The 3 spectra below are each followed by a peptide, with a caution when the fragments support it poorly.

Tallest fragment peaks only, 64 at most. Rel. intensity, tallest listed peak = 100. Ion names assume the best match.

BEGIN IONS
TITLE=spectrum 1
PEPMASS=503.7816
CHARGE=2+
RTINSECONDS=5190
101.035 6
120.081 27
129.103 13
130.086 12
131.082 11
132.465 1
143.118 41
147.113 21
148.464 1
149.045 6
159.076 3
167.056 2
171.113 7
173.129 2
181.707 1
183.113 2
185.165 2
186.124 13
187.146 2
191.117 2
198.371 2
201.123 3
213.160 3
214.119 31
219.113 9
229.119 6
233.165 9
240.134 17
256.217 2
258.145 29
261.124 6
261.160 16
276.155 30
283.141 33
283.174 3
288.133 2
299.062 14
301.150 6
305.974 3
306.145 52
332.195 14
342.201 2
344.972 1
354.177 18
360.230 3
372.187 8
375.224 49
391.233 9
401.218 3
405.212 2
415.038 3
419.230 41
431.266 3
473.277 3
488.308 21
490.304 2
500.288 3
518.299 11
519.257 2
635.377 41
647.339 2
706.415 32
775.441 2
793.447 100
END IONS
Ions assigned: {"147.113": "y(1) +K", "276.155": "y(2) +E", "375.224": "y(3) +V", "488.308": "y(4) +I", "635.377": "y(5) +F", "706.415": "y(6) +A", "793.447": "y(7) +S", "101.035": "b(1) +[+43.0058]-G", "214.119": "b(2) +I", "301.150": "b(3) +S", "372.187": "b(4) +A", "519.257": "b(5) +F", "129.103": "y(1)-H2O", "130.086": "y(1)-NH3", "258.145": "y(2)-H2O", "775.441": "y(7)-H2O", "283.141": "b(3)-H2O", "354.177": "b(4)-H2O", "186.124": "a(2)", "131.082": "int(SA-CO)", "159.076": "int(SA)", "173.129": "int(IS-CO)", "183.113": "int(IS-H2O)", "185.165": "int(IV-CO)", "191.117": "int(AF-CO)", "201.123": "int(IS)", "213.160": "int(IV)", "219.113": "int(AF)", "229.119": "int(VE)", "233.165": "int(FI-CO)", "261.160": "int(FI)", "288.133": "int(SAF-H2O)", "306.145": "int(SAF)", "332.195": "int(AFI)", "342.201": "int(IVE)", "360.230": "int(FIV)", "419.230": "int(ISAF)", "431.266": "int(AFIV)", "120.081": "imm(F)"}
Proposed peptide: [+43.0058]-GISAFIVEK [85%]; or other [15%]
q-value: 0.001 | From protein: Butyryl-CoA dehydrogenase (bcd2, Q18AQ1) | Residues the ladder does not order: none

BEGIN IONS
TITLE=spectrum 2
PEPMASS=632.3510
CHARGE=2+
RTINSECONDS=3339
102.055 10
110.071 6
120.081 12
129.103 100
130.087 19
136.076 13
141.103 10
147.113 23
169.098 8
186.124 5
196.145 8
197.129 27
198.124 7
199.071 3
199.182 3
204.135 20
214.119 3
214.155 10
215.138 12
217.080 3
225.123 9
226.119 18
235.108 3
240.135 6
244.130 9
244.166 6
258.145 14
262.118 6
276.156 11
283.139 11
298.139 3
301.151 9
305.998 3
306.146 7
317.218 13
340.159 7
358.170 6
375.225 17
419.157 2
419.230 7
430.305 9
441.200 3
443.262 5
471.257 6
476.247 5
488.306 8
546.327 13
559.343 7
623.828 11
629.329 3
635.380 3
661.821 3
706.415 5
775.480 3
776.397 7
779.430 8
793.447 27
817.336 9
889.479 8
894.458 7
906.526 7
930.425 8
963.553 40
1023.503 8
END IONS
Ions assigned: {"147.113": "y(1) +K", "276.156": "y(2) +E", "375.225": "y(3) +V", "488.306": "y(4) +I", "635.380": "y(5) +F", "706.415": "y(6) +A", "793.447": "y(7) +S", "906.526": "y(8) +I", "963.553": "y(9) +G", "546.327": "y(10)^2 +K", "301.151": "b(3) +GN[+0.9840]K", "358.170": "b(4) +G", "471.257": "b(5) +I", "629.329": "b(7) +SA", "776.397": "b(8) +F", "889.479": "b(9) +I", "129.103": "y(1)-H2O", "130.087": "y(1)-NH3", "258.145": "y(2)-H2O", "283.139": "b(3)-H2O", "340.159": "b(4)-H2O", "443.262": "a(5)", "306.146": "int(SAF)", "419.230": "int(ISAF)", "102.055": "imm(E)", "120.081": "imm(F)"}
Proposed peptide: GN[+0.9840]KGISAFIVEK [98%]
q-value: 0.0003 | From protein: Butyryl-CoA dehydrogenase (bcd2, Q18AQ1) | Residues the ladder does not order: G1-N2

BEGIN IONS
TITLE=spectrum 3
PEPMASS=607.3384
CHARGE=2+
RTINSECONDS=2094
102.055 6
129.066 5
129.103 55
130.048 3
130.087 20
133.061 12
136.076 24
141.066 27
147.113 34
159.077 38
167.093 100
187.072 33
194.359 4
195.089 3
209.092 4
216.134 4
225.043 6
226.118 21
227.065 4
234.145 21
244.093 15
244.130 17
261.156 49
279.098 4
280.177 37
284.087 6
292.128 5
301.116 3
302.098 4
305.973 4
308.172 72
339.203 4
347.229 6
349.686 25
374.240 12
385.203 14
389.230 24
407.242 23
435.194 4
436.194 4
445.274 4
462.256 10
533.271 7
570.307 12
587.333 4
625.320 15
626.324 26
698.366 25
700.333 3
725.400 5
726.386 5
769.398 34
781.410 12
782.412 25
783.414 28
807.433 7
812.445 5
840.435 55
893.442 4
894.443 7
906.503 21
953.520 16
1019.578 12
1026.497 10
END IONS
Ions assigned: {"147.113": "y(1) +K", "261.156": "y(2) +N", "374.240": "y(3) +I", "445.274": "y(4) +A", "807.433": "y(7) +YQA", "906.503": "y(8) +V", "1019.578": "y(9) +L", "308.172": "b(2) +H[+57.0215]L", "407.242": "b(3) +V", "570.307": "b(4) +Y", "698.366": "b(5) +Q", "349.686": "b(5)^2", "769.398": "b(6) +A", "385.203": "b(6)^2", "840.435": "b(7) +A", "953.520": "b(8) +I", "129.103": "y(1)-H2O", "130.087": "y(1)-NH3", "244.130": "y(2)-NH3", "389.230": "b(3)-H2O", "167.093": "a(1)", "280.177": "a(2)", "812.445": "a(7)", "292.128": "int(YQ)", "136.076": "imm(Y)"}
Proposed peptide: H[+57.0215]LVYQAAINK [75%]; or [+57.0215]-HLVYQAAINK [10%]
The peaks do not settle the modification site.
From protein: Butyryl-CoA dehydrogenase (bcd2, Q18AQ1)

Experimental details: Biological source: Clostridioides difficile 630. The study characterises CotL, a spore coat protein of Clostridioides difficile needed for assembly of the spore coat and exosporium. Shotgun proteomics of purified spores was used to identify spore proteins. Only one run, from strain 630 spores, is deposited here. Protease used: trypsin. Precursors were fragmented using HCD; instrument: Q Exactive HF.